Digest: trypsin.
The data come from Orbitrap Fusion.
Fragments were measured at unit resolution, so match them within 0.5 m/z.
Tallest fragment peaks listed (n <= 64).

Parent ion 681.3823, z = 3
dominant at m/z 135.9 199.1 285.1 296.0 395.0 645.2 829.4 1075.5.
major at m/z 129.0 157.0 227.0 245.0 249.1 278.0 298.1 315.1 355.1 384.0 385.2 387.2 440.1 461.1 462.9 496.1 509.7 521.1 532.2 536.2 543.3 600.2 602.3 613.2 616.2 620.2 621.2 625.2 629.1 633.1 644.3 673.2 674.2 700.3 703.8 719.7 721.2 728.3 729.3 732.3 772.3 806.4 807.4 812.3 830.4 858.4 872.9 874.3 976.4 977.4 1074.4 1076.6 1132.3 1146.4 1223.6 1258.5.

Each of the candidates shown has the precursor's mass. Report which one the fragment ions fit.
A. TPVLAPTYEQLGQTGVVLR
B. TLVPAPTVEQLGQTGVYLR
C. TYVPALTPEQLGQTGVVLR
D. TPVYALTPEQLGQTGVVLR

Best fit: D
Matched b and y ions: 11 for A, 2 for B, 10 for C and 13 for D.

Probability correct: 0.99
Ion assignments: imm Y = 135.9 | y1-H2O = 157.0 | b2 = 199.1 | b3 = 298.1 | y3 = 387.2 | b4 = 461.1 | y9-H2O(2+) = 462.9 | b5 = 532.2 | y10(2+) = 536.2 | y5 = 543.3 | y11(2+) = 600.2 | y6 = 644.3 | b6 = 645.2 | b13(2+) = 700.3 | y7 = 772.3 | y8-NH3 = 812.3 | y8 = 829.4 | y8 isotope = 830.4 | y16(2+) = 872.9